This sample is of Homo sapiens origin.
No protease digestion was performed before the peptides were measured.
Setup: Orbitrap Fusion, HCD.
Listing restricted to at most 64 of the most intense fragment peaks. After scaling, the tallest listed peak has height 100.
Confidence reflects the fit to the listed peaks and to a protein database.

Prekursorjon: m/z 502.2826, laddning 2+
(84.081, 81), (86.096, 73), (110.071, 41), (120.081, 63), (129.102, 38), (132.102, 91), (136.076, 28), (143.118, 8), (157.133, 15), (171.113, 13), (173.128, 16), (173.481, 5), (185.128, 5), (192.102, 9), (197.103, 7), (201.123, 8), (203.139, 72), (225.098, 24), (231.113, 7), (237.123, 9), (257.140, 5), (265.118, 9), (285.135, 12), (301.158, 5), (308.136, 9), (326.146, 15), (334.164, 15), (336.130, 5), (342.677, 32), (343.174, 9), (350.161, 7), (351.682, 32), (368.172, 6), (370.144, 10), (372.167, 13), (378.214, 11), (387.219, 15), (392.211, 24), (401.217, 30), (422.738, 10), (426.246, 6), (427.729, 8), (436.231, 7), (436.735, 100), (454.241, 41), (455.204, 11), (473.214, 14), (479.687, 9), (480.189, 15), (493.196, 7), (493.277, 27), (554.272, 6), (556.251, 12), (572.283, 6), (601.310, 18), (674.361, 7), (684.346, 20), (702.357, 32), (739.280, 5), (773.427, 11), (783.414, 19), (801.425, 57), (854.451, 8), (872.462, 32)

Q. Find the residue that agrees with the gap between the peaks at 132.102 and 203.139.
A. The step is 71.037; alanine (A) has residue mass 71.037 and matches it.

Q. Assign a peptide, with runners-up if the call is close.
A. {"KTSHFTVAL": "almost certain"}

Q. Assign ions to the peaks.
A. 84.081 imm K-NH3, 86.096 imm L/I, 110.071 imm H, 120.081 imm F, 132.102 y1, 143.118 VA-CO internal, 171.113 VA internal, 173.128 TV-CO internal, 185.128 y2-H2O, 197.103 SH-CO internal, 201.123 TV internal, 203.139 y2, 225.098 SH internal, 257.140 HF-CO internal, 285.135 HF internal, 301.158 b5++, 308.136 TSH-H2O internal, 326.146 TSH internal, 342.677 b6-H2O++, 351.682 b6++, 372.167 SHF internal, 392.211 b7-H2O++, 401.217 b7++, 426.246 a4, 427.729 b8-H2O++, 436.231 b4-H2O, 436.735 b8++, 454.241 b4, 473.214 TSHF internal, 493.277 precursor-H2O++, 601.310 b5, 674.361 a6, 684.346 b6-H2O, 702.357 b6, 773.427 a7, 783.414 b7-H2O, 801.425 b7, 854.451 b8-H2O, 872.462 b8

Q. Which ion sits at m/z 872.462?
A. Ion: b8. m/z: 872.462. Corresponds to the first 8 residues (KTSHFTVA), charge 1+.